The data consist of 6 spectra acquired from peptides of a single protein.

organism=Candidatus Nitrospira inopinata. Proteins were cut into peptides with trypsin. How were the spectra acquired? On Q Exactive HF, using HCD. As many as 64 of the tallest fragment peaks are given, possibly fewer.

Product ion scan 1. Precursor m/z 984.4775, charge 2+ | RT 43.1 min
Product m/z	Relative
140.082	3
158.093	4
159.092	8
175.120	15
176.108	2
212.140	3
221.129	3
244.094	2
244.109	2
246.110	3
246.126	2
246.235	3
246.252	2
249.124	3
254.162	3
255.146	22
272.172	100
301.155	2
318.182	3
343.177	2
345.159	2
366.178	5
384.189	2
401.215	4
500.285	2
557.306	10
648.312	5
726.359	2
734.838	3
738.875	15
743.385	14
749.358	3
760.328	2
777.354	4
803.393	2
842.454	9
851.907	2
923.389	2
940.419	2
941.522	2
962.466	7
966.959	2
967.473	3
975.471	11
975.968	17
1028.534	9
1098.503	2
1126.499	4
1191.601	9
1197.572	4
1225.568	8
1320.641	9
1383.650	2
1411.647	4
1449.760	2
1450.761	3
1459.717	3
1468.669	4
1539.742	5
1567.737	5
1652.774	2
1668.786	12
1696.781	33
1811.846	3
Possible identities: {"FTNEREYWVWGVEPR": "almost certain, 99%"}
Peak annotations:
y1-NH3+ 158.093
imm(W) 159.092
y1+ 175.120
a2+ 221.129
int. NE 244.094
int. WG 244.109
b2+ 249.124
y2-H2O+ 254.162
y2-NH3+ 255.146
y2+ 272.172
int. VWG 343.177
b3-H2O+ 345.159
y3-NH3+ 384.189
y3+ 401.215
y4+ 500.285
y5+ 557.306
b5+ 648.312
y6-NH3+ 726.359
b11++ 734.838
y11++ 738.875
y6+ 743.385
a6+ 749.358
b6-NH3+ 760.328
b6+ 777.354
y12++ 803.393
y7+ 842.454
y13-NH3++ 851.907
b7-NH3+ 923.389
b7+ 940.419
parent-H2O++ 975.471
parent-NH3++ 975.968
y8+ 1028.534
a8+ 1098.503
b8+ 1126.499
y9+ 1191.601
a9+ 1197.572
b9+ 1225.568
y10+ 1320.641
a10+ 1383.650
b10+ 1411.647
y11-NH3+ 1459.717
b11+ 1468.669
a12+ 1539.742
b12+ 1567.737
a13+ 1668.786
b13+ 1696.781

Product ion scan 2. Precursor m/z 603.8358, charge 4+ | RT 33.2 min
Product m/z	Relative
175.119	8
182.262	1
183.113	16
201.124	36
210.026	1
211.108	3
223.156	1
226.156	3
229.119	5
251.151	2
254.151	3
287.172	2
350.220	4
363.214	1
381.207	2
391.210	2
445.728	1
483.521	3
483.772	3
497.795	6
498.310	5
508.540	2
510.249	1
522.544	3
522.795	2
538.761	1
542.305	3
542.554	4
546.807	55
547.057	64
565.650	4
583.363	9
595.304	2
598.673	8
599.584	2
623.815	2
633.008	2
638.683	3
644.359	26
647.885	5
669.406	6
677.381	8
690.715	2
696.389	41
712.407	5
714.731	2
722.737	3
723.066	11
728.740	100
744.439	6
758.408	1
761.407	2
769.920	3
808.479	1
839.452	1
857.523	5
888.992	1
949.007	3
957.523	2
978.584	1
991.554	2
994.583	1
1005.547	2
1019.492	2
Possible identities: {"EVPGVHVRDEEGLGIRPNIGIR": "almost certain, 99%"}
Peak annotations:
y1+ 175.119
a2+ 201.124
b2-H2O+ 211.108
b2+ 229.119
int. VPG 254.151
int. PGVH 391.210
y9++ 498.310
y19++++ 522.544
y19++++ iso1 522.795
y20++++ 546.807
y20++++ iso1 547.057
y15+++ 565.650
y11++ 583.363
y16+++ 598.673
parent-NH3++++ 599.584
y17+++ 644.359
y12++ 647.885
y6+ 669.406
y18+++ 677.381
y19+++ 696.389
y13++ 712.407
y20+++ 728.740
y14-NH3++ 761.407
y14++ 769.920
y7-NH3+ 808.479
y15-NH3++ 839.452
y16-NH3++ 888.992
y17-NH3++ 957.523
y9-NH3+ 978.584

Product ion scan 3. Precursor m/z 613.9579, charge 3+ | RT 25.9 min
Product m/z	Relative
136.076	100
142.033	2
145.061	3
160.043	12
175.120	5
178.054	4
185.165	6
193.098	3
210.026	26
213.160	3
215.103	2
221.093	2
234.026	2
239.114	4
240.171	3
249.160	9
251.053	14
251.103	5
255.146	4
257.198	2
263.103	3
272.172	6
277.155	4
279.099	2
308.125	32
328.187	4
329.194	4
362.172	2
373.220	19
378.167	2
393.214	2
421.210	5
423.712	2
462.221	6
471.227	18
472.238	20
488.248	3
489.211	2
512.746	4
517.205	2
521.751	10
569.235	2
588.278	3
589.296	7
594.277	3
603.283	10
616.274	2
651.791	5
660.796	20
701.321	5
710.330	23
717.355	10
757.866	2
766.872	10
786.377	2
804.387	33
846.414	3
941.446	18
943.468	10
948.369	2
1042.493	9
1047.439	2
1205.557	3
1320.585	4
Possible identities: {"SGYLVDYTHSQTDTPR": "almost certain, 99%"}
Peak annotations:
imm(Y) 136.076
b2+ 145.061
y1+ 175.120
int. LV-CO 185.165
int. GY-CO 193.098
int. LV 213.160
int. VD 215.103
int. GY 221.093
int. TH 239.114
int. YL-CO 249.160
int. DY-CO 251.103
y2-NH3+ 255.146
y2+ 272.172
int. YL 277.155
int. DY 279.099
b3+ 308.125
int. LVD 328.187
y3+ 373.220
int. VDY 378.167
a4+ 393.214
b4+ 421.210
y8-H2O++ 462.221
y8++ 471.227
y4+ 488.248
int. YTHS 489.211
y9-H2O++ 512.746
int. DYTH 517.205
y9++ 521.751
y5+ 589.296
y10-H2O++ 594.277
y10++ 603.283
y11-H2O++ 651.791
y11++ 660.796
y12-H2O++ 701.321
y12++ 710.330
y6+ 717.355
y13-H2O++ 757.866
y13++ 766.872
y7-H2O+ 786.377
y7+ 804.387
y8+ 941.446
y9+ 1042.493
y10+ 1205.557
y11+ 1320.585

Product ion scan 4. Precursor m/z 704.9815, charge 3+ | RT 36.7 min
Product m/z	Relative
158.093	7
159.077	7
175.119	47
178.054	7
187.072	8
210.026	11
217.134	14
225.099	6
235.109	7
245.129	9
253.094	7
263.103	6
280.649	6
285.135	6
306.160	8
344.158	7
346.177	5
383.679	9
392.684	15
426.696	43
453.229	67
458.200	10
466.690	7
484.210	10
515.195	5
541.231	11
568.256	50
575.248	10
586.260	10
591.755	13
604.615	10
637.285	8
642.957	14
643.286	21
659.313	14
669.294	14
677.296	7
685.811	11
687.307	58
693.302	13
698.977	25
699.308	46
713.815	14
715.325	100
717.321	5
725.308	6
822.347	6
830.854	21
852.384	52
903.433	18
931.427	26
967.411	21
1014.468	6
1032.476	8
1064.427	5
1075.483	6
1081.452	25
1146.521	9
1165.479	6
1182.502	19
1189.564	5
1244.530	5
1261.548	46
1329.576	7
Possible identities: {"GEDRQTPFTNDHFDFMR": "almost certain, 99%"}
Peak annotations:
y1-NH3+ 158.093
a2+ 159.077
y1+ 175.119
b2+ 187.072
int. PF-CO 217.134
int. DH-CO 225.099
int. FD-CO 235.109
int. PF 245.129
int. DH 253.094
int. FD 263.103
int. HF 285.135
y2+ 306.160
b6++ 344.158
int. TPF 346.177
b7-H2O++ 383.679
b7++ 392.684
y6++ 426.696
y3+ 453.229
b4+ 458.200
y7++ 484.210
y8++ 541.231
y4+ 568.256
int. PFTND 575.248
b5+ 586.260
y9++ 591.755
y14+++ 604.615
y15+++ 642.957
y15+++ iso1 643.286
a6+ 659.313
b6-H2O+ 669.294
b6+ 687.307
parent-H2O+++ 698.977
parent-NH3+++ 699.308
y11++ 713.815
y5+ 715.325
b14-NH3++ 822.347
b14++ 830.854
y6+ 852.384
a8+ 903.433
b8+ 931.427
y7+ 967.411
b9-H2O+ 1014.468
b9+ 1032.476
y8-NH3+ 1064.427
y8+ 1081.452
b10+ 1146.521
y9-NH3+ 1165.479
y9+ 1182.502
b11-NH3+ 1244.530
b11+ 1261.548
y10+ 1329.576

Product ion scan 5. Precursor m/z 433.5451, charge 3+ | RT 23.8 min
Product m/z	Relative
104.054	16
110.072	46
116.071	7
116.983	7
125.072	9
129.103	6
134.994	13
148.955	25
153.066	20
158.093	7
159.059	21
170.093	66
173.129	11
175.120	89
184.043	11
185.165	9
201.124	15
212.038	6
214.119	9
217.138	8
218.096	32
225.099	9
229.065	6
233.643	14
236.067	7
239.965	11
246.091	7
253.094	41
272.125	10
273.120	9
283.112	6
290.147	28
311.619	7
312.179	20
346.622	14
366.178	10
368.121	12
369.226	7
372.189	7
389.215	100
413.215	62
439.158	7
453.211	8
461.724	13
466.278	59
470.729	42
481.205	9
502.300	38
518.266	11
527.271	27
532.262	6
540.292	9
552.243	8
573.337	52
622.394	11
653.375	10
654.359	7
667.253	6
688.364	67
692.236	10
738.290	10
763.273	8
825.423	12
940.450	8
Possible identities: {"NMLDHDAIVDR": "almost certain, 99%"}
Peak annotations:
imm(M) 104.054
imm(H) 110.072
y1-NH3+ 158.093
y1+ 175.120
a2+ 218.096
int. DH-CO 225.099
b2-NH3+ 229.065
b2+ 246.091
int. DH 253.094
y2-NH3+ 273.120
y2+ 290.147
int. LDH 366.178
int. DHD 368.121
y3-NH3+ 372.189
y3+ 389.215
y7++ 413.215
int. DHDA 439.158
y8-H2O++ 461.724
y8++ 470.729
int. LDHD 481.205
y4+ 502.300
y9-H2O++ 518.266
y9++ 527.271
y5+ 573.337
y6+ 688.364
y7+ 825.423
y8+ 940.450

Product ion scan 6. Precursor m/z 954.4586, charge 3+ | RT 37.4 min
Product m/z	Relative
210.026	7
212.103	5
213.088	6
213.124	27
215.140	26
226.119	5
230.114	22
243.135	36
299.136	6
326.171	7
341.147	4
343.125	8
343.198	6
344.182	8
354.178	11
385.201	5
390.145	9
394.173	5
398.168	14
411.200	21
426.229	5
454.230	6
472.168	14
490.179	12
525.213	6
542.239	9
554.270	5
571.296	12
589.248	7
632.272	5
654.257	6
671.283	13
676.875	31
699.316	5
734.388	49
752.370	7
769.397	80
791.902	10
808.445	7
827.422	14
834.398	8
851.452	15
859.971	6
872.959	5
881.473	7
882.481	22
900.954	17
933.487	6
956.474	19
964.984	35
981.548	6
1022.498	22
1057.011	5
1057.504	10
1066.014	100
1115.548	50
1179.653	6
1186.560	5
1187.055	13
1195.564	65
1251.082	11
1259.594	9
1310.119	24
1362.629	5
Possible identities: {"LETQC[Carbamidomethyl]VSDQFADDRNTVIPTPNGQR": "almost certain, 99%"}
Peak annotations:
int. PN 212.103
a2+ 215.140
int. TQ 230.114
b2+ 243.135
b3-H2O+ 326.171
b3+ 344.182
y7++ 385.201
int. TQC[Carbamidomethyl] 390.145
b4-H2O+ 454.230
y5-NH3+ 554.270
y5+ 571.296
b5+ 632.272
y12++ 676.875
y13++ 734.388
y7-NH3+ 752.370
y7+ 769.397
y14++ 791.902
y15++ 827.422
y8+ 882.481
y16++ 900.954
y17-NH3++ 956.474
y17++ 964.984
y9+ 981.548
y18++ 1022.498
y19-H2O++ 1057.011
y19-NH3++ 1057.504
y19++ 1066.014
y20++ 1115.548
y21-H2O++ 1186.560
y21-NH3++ 1187.055
y21++ 1195.564
y22-NH3++ 1251.082
y22++ 1259.594
y23++ 1310.119

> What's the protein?
Putative Iron(III) dicitrate transport protein FecA (NITINOP_1884, A0A0S4KUJ1).

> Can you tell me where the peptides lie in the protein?
EVPGVHVRDEEGLGIRPNIGIR (115-136), SGYLVDYTHSQTDTPR (235-250), GEDRQTPFTNDHFDFMR (302-318), FTNEREYWVWGVEPR (386-400), LETQCVSDQFADDRNTVIPTPNGQR (706-730), NMLDHDAIVDR (760-770).

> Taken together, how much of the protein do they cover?
Residues covered: 106; residues in the protein: 790; coverage: 13%.